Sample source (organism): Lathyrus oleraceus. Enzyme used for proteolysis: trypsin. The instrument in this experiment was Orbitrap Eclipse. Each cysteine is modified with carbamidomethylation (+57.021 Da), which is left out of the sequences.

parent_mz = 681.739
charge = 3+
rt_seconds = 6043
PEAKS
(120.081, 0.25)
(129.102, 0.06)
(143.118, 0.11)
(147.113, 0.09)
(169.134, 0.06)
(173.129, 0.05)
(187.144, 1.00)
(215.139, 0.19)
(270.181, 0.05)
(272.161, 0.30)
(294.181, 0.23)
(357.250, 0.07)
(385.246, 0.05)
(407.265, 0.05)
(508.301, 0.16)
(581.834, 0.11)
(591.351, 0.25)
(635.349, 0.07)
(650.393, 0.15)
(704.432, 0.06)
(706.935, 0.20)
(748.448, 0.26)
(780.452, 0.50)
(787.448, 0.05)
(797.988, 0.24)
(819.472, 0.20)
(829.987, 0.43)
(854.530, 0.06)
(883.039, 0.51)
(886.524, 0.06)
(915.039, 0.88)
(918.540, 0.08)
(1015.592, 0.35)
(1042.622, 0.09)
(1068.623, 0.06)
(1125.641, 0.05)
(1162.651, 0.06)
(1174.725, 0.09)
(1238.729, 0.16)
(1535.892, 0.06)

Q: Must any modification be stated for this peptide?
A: The answer is yes: oxidation on M6.

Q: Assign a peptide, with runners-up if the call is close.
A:
* TLGLVM[Oxidation]LTRPQILPSIFK - 99%

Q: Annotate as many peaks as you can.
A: 147.11 is y1 | 294.18 is y2 | 407.27 is y3 | 591.35 is y5 | 704.43 is y6 | 1042.62 is y9 | 650.39 is y11^2 | 706.94 is y12^2 | 780.45 is y13^2 | 829.99 is y14^2 | 886.52 is y15^2 | 915.04 is y16^2 | 215.14 is b2 | 272.16 is b3 | 385.25 is b4 | 129.10 is y1-18 | 797.99 is y14-64^2 | 854.53 is y15-64^2 | 883.04 is y16-64^2 | 187.14 is a2 | 357.25 is a4 | 270.18 is int(GLV) | 120.08 is immonium F

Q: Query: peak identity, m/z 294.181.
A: The ion y2 gives the peak at m/z 294.181; it corresponds to the last 2 residues (FK), charge 1+.